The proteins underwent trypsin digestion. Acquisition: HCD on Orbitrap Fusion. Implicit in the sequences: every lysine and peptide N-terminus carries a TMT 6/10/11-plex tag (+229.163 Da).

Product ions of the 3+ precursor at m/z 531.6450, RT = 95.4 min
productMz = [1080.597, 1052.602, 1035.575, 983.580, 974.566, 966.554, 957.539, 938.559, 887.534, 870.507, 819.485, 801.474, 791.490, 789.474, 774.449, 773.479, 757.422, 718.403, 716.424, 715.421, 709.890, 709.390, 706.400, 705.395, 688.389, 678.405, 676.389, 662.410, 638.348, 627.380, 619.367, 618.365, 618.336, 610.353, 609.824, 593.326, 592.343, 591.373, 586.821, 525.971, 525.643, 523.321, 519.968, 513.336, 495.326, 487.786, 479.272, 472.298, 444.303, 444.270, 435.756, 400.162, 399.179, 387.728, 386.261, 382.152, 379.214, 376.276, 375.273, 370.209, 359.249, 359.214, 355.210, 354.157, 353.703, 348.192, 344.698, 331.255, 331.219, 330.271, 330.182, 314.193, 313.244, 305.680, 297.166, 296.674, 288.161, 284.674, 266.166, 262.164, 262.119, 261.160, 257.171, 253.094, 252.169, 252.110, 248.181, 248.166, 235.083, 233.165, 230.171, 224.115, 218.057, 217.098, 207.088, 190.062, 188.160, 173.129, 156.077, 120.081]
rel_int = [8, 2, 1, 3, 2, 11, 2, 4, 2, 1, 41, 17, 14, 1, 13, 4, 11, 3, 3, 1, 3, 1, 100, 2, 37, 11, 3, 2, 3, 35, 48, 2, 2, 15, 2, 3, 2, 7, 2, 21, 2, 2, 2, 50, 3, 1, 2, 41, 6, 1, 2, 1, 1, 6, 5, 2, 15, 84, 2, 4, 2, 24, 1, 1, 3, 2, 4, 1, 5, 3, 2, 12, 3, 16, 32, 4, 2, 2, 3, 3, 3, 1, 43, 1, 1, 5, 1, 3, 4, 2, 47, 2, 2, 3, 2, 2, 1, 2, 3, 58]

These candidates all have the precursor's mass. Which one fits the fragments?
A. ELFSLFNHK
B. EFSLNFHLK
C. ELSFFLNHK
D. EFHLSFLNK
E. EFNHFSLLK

A; ELFSLFNHK.

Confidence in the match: confident, 99%
Peak labels:
immonium F	120.081
internal NH-CO	224.115
tag ion	230.171
internal LF-CO	233.165
internal NH	252.110
y2^2	257.171
internal LF	261.160
internal FN	262.119
y3-NH3^2	305.680
y3^2	314.193
internal LFS-H2O	330.182
a1	331.219
internal LFS	348.192
b1	359.214
y1-NH3	359.249
y1	376.276
y4-NH3^2	379.214
y4^2	387.728
internal FNH	399.179
y5-NH3^2	435.756
y5^2	444.270
a2	444.303
b2	472.298
y6-NH3^2	479.272
y6^2	487.786
y2-H2O	495.326
y2	513.336
p-H2O^3	525.643
p-NH3^3	525.971
a3	591.373
y3-NH3	610.353
b3	619.367
y3	627.380
a4	678.405
b4-H2O	688.389
b4	706.400
y4-NH3	757.422
y4	774.449
a5	791.490
b5-H2O	801.474
b5	819.485
y5-NH3	870.507
y5	887.534
a6	938.559
y6-NH3	957.539
b6	966.554
y6	974.566
a7	1052.602
b7	1080.597